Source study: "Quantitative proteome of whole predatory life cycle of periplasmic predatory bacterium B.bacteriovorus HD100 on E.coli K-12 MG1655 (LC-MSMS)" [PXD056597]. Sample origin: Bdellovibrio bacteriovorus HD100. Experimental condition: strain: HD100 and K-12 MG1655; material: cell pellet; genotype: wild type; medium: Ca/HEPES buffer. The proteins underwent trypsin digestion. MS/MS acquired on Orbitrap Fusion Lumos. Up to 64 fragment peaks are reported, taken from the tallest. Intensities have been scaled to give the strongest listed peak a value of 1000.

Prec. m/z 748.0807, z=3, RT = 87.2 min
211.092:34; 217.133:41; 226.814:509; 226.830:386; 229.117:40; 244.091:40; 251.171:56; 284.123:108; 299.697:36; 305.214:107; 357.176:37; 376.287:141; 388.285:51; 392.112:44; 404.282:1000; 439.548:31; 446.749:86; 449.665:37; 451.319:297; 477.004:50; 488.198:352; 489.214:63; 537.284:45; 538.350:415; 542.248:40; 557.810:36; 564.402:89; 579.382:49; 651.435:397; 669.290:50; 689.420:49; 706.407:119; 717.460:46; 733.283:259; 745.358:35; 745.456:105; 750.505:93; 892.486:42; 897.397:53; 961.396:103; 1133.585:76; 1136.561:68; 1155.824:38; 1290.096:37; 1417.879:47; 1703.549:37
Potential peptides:
* (tmtpro)-VPPFM(ox)EDLDQVLSK(tmtpro) (99%)
PTMs: a TMTpro tag on the N-terminus, oxidation on M5 and a TMTpro tag on K14 | Molecular formula: C89[13C]14H166N18[15N]4O30S | Precursor error: -0.4 ppm | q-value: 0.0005 | Taxon: Bdellovibrio bacteriovorus | Observed mass: 2241.220 Da
Fragment matches: internal DL at 229.117; internal DQ at 244.091; whole tag at 305.214; internal LDQ at 357.176; a1 at 376.287; internal M(ox)ED at 392.112; b1 at 404.282; y1 at 451.319; internal PPFM(ox) at 489.214; y2 at 538.350; y3 at 651.435; a4 at 717.460; internal PPFM(ox)ED at 733.283; b4 at 745.456; y4 at 750.505; b5 at 892.486; b7 at 1136.561